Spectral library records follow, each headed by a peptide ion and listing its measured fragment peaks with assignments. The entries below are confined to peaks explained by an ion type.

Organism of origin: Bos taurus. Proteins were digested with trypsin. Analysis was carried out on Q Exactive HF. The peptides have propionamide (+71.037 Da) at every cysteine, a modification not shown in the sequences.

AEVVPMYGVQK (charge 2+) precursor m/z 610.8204
101.071   3 = imm. Q
102.055   6 = imm. E
129.102   14 = y1-H2O
136.075   2 = imm. Y
147.112   5 = y1
171.149   12 = internal VV-CO
173.092   20 = a2
199.144   3 = internal VV
201.087   100 = b2
201.105   4 = internal PM-CO
228.134   3 = internal VQ
229.100   6 = internal PM
257.161   3 = y2-H2O
258.145   7 = y2-NH3
272.161   11 = a3
275.171   7 = y2
282.144   3 = b3-H2O
300.155   87 = b3
371.228   7 = a4
392.162   4 = internal PMY
399.223   7 = b4
411.713   17 = y7²⁺
431.260   9 = y4
449.183   5 = internal PMYG
548.254   13 = internal PMYGV
594.323   13 = y5
676.308   8 = internal PMYGVQ
725.364   4 = y6
822.416   93 = y7
921.488   12 = y8
1020.551   6 = y9
Probability correct: 0.99

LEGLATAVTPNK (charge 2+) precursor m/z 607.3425
84.045   15 = imm. E-H2O
84.081   19 = imm. K-NH3
86.097   100 = imm. L/I
102.055   10 = imm. E
129.102   32 = y1-H2O
130.085   10 = y1-NH3
147.113   25 = y1
215.138   51 = a2
243.134   29 = b2
300.155   29 = b3
358.206   36 = y3
459.254   15 = y4
629.363   13 = y6
730.410   21 = y7
801.443   29 = y8
971.548   29 = y10
Probability correct: 0.99